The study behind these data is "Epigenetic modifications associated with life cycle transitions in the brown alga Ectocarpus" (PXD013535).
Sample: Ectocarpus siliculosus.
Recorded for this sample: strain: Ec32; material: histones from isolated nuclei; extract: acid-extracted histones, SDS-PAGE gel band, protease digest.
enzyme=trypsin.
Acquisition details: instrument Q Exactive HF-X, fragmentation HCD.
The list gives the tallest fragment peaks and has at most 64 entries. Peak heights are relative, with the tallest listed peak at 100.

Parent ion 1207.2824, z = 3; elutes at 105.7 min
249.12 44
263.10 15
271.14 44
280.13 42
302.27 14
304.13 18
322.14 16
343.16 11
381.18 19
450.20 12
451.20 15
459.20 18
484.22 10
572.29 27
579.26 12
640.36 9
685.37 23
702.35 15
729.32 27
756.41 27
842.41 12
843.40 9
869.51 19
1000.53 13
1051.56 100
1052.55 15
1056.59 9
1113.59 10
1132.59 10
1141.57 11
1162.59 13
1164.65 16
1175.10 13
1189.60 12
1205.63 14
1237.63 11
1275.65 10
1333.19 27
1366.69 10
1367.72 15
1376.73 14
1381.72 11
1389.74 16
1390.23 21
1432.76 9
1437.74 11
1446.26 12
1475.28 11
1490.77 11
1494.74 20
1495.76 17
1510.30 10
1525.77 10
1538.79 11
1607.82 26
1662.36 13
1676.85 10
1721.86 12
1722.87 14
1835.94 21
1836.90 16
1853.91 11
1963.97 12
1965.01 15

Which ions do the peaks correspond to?
  280.13 y2
  381.18 y3
  729.32 y7
  842.41 y8
  271.14 b3
  459.20 b5
  572.29 b6
  685.37 b7
  756.41 b8
  869.51 b9
  1000.53 b10
  1494.74 b14
  1607.82 b15
  1721.86 b16
  1835.94 b17
  1963.97 b18
  1275.65 b23(2+)
  1333.19 b24(2+)
  1389.74 b25(2+)
  1446.26 b26(2+)
  1510.30 b28(2+)
  1538.79 b29(2+)
  263.10 y2-NH3
  1437.74 b26-NH3(2+)
  1662.36 b31-NH3(2+)
  249.12 int(TF)
  304.13 int(GYT-H2O)
  322.14 int(GYT)
  343.16 int(IND)
  702.35 int(PYVIND)
  1722.87 b16+i

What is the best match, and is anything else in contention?
AAQMGILALMVHEELNNKPYVINDLLGAGYTFN
Confidence in the match: 99%

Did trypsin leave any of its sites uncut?
None were missed.

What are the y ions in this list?
y2, y3, y7 and y8.

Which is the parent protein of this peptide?
Light harvesting complex protein (LHCP48, D8LNK6), residues 345 to 377 (other genes whose proteins hold it: 11).

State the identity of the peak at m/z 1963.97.
m/z 1963.97: b18, the first 18 residues (AAQMGILALMVHEELNNK), charge 1+.